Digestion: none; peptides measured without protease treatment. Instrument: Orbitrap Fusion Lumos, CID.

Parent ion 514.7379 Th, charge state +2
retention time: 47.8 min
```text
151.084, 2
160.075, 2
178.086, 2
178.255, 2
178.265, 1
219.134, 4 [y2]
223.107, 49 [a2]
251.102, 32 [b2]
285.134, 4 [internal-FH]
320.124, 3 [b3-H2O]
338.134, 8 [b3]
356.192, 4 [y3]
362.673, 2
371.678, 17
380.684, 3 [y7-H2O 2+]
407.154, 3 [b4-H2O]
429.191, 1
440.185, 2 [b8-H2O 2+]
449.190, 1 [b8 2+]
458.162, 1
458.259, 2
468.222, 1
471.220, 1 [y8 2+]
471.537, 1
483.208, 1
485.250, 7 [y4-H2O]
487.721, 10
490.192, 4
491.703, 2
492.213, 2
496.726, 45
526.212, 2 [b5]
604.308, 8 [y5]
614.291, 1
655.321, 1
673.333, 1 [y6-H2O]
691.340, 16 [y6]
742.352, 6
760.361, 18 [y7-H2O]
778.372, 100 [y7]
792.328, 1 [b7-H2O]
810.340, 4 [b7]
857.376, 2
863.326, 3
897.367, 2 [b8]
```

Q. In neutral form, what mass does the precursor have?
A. It comes to 1027.461 Da, via (m/z − 1.00728) × 2.

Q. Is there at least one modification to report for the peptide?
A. Negative.

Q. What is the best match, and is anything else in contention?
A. SYSSTFHSL, probability 99%

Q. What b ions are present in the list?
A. b2, b3, b5, b7 and b8.